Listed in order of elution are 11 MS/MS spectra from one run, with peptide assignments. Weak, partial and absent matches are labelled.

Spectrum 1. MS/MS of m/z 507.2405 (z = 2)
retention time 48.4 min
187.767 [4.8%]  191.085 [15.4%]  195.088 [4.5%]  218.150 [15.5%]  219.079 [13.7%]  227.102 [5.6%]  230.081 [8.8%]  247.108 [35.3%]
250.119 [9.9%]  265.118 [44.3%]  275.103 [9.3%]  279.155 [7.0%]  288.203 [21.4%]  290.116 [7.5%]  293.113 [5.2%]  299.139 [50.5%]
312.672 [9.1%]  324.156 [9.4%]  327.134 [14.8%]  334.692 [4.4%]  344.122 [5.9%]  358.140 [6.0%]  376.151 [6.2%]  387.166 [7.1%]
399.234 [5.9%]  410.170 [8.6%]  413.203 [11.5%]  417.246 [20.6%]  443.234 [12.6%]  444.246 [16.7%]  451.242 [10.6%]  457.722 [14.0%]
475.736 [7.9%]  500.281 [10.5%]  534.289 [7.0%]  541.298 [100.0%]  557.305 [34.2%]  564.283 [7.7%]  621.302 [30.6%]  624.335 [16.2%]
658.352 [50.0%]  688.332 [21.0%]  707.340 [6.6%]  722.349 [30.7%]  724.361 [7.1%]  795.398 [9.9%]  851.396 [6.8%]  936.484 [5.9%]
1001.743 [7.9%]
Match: not identified

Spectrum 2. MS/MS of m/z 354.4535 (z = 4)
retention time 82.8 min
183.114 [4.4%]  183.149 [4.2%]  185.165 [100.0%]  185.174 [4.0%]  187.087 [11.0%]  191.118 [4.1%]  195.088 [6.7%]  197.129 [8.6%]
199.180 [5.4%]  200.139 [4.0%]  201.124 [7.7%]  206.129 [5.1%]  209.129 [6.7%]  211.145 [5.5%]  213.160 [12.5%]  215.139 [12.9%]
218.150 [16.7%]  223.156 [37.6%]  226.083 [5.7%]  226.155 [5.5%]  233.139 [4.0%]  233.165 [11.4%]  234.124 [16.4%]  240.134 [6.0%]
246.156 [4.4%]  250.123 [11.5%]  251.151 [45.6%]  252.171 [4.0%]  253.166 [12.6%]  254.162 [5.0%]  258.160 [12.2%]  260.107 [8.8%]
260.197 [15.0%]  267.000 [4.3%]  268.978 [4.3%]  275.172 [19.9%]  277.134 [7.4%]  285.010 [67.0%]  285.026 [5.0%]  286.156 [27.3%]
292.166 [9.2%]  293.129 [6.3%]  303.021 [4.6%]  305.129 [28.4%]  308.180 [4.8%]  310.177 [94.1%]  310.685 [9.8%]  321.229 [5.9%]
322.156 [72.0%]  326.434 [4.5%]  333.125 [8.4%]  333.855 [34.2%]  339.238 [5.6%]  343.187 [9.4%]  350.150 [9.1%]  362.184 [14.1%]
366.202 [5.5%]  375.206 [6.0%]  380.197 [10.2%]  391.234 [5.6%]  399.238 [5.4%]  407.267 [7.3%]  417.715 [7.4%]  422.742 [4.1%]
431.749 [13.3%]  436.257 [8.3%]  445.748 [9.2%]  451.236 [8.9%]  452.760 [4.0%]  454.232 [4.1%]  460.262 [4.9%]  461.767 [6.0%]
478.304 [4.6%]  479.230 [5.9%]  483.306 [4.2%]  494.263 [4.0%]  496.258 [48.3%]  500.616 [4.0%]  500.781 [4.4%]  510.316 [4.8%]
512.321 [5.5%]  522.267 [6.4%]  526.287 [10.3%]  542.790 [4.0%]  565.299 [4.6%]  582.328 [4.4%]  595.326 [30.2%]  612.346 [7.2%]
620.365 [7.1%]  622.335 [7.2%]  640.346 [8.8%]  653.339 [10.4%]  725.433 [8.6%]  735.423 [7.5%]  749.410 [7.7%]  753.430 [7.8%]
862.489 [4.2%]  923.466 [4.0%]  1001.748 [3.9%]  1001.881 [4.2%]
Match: IHLELRPGSHGAK (prob. 75%); alternatively anything else (prob. 25%)
Fragment ions:
y2-H2O	200.139
y2-NH3	201.124
y2	218.150
a2	223.156
b2-H2O	233.139
b2	251.151
y3	275.172
y9^3	308.180
y9-H2O^2	452.760
y9^2	461.767
y10^2	526.287
y7	653.339

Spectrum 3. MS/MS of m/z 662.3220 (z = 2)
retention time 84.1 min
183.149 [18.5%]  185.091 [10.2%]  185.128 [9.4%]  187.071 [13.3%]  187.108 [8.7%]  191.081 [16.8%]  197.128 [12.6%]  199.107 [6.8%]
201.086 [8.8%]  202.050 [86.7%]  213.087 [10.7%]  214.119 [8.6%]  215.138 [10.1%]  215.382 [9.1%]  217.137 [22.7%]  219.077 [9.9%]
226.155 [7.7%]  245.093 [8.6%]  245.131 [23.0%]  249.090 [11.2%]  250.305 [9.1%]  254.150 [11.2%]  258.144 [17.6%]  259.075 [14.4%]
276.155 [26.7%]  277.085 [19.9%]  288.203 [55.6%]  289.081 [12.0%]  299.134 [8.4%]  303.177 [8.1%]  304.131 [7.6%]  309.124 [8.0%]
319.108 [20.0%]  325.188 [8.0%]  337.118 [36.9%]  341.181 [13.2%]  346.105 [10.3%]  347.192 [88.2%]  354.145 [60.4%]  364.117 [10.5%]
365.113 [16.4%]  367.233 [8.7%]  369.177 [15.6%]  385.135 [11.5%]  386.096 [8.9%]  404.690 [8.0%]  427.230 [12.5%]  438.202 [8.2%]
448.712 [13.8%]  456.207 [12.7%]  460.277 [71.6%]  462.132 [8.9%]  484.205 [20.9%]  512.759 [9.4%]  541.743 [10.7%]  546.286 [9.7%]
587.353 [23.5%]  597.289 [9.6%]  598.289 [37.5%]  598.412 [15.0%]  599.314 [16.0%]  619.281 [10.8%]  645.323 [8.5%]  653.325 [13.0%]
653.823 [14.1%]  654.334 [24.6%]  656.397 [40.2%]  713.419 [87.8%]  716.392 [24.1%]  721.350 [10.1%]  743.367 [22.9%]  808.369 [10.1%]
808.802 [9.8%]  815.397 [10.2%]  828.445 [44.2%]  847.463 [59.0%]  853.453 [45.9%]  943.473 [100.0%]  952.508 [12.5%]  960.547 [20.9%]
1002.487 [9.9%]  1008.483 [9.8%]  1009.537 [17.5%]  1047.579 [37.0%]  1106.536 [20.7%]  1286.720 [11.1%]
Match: no confident match

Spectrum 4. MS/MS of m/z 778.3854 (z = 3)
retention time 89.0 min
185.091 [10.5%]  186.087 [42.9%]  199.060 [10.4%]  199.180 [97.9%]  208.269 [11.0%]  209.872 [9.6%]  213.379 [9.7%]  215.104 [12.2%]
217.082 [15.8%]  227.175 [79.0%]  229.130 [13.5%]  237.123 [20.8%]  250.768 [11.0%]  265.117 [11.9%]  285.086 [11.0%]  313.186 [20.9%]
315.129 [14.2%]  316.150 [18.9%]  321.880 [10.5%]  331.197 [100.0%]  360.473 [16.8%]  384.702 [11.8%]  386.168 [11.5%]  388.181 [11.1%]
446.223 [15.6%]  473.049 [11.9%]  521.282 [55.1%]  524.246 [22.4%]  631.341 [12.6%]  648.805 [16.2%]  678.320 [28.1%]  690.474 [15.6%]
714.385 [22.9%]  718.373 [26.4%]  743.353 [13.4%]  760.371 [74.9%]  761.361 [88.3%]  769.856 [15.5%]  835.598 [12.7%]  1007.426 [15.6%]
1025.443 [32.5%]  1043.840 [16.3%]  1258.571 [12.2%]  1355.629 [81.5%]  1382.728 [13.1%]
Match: unknown

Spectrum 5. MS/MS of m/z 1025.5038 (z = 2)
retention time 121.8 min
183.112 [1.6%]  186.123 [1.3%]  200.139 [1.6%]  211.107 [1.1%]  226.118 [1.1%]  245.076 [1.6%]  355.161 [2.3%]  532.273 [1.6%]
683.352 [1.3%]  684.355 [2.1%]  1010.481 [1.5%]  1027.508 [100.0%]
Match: not identified

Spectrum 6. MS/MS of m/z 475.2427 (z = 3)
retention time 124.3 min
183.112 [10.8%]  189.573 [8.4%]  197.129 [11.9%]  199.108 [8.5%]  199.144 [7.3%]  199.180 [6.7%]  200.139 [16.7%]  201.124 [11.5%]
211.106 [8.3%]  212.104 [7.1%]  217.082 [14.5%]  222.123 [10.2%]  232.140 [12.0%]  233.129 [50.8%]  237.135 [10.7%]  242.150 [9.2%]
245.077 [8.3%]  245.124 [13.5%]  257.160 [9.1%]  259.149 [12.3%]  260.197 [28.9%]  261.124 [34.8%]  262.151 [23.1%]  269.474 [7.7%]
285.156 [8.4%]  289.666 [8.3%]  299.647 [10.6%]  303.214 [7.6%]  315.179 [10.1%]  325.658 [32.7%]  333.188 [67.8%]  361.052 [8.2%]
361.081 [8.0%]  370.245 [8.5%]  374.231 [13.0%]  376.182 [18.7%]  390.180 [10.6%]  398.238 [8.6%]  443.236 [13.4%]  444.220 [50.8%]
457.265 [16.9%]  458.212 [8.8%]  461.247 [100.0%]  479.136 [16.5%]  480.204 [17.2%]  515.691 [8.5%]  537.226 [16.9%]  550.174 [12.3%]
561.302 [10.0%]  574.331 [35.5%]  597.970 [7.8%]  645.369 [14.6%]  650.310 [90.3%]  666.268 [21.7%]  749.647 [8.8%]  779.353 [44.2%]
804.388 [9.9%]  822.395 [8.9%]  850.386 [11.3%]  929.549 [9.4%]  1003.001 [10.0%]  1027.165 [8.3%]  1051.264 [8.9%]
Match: not identified

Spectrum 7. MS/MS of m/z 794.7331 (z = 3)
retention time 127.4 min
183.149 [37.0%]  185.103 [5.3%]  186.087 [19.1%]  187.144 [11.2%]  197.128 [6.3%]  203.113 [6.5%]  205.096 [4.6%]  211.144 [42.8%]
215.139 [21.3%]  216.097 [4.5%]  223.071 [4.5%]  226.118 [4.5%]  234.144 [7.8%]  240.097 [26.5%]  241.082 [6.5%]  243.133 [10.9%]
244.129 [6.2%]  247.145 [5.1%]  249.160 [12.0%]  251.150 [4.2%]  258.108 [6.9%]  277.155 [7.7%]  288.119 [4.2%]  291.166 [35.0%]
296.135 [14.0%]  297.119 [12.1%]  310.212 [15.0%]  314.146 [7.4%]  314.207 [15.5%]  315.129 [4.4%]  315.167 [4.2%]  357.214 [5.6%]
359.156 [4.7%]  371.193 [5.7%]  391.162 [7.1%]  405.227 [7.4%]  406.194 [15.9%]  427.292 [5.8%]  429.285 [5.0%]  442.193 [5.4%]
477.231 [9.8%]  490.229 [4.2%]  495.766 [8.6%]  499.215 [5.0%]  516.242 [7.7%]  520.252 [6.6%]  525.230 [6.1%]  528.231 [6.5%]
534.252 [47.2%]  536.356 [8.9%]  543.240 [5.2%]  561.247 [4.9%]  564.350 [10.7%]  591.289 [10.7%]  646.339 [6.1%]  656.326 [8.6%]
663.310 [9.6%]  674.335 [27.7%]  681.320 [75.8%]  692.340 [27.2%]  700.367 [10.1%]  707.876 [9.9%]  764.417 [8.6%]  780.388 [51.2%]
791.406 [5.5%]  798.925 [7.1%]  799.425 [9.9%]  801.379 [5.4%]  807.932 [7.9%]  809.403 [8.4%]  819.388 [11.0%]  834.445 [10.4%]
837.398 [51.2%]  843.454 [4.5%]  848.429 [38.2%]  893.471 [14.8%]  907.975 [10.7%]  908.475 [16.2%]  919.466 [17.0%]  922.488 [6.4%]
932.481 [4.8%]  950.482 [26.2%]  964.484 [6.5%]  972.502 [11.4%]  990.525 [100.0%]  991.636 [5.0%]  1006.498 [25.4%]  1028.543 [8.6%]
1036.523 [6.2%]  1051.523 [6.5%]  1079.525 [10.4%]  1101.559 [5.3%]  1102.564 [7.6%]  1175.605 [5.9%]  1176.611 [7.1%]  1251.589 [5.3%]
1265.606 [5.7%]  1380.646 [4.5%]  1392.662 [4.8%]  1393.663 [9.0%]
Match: unknown

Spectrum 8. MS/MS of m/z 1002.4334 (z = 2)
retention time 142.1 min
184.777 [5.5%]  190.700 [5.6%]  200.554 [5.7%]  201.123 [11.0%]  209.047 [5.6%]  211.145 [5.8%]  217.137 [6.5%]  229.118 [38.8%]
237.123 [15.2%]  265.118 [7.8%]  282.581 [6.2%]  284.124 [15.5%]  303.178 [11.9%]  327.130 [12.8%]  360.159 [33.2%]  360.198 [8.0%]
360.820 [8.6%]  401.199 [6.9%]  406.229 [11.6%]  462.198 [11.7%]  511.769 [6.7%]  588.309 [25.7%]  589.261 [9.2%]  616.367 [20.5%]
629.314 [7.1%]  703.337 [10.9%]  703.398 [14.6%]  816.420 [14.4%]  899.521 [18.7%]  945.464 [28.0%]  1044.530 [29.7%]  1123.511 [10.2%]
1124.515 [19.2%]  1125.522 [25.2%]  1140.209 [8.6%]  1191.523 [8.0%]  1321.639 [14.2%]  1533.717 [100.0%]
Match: unidentified

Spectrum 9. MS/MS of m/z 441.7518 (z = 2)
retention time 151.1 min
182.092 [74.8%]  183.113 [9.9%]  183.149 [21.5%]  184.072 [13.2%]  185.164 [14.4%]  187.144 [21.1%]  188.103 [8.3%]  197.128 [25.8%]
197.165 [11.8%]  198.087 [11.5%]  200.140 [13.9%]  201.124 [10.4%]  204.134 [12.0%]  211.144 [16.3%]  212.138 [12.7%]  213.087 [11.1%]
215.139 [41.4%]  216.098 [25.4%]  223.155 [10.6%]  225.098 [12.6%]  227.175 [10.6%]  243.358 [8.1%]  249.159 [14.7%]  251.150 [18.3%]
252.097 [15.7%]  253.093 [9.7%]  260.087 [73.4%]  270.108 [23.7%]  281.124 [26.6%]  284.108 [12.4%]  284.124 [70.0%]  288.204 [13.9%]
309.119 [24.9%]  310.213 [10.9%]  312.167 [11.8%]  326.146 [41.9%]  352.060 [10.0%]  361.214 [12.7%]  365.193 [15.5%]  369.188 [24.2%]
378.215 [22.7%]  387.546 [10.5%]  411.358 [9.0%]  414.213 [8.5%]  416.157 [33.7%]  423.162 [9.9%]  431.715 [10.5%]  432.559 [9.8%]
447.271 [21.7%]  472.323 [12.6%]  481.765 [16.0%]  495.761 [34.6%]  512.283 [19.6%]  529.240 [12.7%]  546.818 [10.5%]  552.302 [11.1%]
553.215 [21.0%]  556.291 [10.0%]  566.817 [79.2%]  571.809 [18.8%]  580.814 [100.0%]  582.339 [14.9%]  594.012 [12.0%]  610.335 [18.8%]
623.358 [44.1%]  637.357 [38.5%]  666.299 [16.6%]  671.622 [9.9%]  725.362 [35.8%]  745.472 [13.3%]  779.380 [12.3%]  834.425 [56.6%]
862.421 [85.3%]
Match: no peptide assigned

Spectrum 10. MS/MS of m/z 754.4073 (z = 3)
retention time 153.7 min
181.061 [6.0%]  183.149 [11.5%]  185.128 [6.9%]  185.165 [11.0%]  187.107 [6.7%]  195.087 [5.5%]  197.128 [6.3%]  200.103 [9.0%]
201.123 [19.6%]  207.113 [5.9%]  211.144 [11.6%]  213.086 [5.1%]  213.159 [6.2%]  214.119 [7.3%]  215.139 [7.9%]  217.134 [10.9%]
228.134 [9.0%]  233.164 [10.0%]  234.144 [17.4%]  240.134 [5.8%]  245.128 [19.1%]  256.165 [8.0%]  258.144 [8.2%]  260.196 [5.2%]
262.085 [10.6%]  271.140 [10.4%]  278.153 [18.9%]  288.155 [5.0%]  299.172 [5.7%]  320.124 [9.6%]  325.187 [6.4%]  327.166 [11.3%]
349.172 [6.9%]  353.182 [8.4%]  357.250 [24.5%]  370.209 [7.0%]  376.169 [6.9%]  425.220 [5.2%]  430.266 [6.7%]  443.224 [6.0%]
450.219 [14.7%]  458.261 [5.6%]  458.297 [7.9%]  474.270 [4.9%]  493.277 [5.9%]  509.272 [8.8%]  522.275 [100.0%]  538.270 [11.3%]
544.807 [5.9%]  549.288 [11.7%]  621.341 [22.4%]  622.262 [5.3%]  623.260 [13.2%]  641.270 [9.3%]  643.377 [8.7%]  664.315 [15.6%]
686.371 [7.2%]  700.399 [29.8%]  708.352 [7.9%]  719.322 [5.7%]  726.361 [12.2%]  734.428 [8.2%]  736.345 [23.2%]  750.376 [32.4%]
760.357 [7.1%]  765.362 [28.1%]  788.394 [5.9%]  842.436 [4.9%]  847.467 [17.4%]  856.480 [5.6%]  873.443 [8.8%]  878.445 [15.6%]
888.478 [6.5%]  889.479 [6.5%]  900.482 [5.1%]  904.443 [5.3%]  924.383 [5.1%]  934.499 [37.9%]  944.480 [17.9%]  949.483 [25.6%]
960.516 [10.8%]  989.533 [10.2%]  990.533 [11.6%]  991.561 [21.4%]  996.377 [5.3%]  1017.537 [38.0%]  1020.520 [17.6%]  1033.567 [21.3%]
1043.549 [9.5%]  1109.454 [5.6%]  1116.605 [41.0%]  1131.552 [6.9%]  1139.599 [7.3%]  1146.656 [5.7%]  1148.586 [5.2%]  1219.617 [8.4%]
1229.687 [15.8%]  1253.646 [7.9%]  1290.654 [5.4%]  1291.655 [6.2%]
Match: SLDETTKSGIYLPPGVQEKAK (prob. 35%); alternatively anything else (prob. 65%)
Fragment ions:
b2	201.123
a3	288.155
y4-NH3	458.261
y13^2	700.399
y8	856.480
y17-NH3^2	900.482
b18-H2O^2	949.483
y11	1229.687
b12-H2O	1290.654
b12-NH3	1291.655

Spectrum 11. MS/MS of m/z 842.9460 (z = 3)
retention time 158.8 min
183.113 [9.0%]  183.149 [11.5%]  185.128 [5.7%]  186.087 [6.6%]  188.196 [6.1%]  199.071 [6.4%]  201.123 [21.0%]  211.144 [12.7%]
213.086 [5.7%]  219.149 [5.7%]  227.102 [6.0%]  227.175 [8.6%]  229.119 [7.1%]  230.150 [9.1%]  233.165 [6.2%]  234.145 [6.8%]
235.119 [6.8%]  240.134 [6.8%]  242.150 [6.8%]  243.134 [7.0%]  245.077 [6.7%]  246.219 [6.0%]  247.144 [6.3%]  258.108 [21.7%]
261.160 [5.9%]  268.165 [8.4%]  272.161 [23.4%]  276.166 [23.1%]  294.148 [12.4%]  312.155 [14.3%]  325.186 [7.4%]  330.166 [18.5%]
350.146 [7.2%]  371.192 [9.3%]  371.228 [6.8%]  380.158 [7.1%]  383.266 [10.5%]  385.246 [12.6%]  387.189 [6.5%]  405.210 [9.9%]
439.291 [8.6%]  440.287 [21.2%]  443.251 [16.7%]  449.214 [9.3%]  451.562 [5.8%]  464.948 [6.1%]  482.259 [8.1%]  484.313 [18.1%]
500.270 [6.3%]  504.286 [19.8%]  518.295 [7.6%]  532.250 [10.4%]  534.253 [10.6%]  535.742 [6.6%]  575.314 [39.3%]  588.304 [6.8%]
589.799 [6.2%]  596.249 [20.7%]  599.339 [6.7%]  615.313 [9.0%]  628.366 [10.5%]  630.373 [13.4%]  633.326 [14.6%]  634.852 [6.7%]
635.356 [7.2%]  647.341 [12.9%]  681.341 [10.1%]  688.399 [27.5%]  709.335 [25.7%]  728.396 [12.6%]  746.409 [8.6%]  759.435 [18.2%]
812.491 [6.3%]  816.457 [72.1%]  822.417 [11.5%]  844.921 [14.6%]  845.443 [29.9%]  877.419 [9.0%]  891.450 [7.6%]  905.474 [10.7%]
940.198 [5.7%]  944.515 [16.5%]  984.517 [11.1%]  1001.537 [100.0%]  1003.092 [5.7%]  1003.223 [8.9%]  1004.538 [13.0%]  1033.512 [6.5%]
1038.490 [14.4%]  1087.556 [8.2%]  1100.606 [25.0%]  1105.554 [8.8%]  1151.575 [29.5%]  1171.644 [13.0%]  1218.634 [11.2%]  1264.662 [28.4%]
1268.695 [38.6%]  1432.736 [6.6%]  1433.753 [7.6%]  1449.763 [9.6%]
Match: none found

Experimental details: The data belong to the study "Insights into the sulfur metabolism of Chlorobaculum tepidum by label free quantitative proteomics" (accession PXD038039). Sample source (organism): Chlorobaculum tepidum TLS. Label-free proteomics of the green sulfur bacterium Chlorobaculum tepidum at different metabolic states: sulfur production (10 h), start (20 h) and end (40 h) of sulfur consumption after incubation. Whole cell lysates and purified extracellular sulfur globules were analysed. Sample conditions: material: whole cell lysate; time: 20 hours post incubation. The proteins were cleaved with trypsin. These are HCD spectra.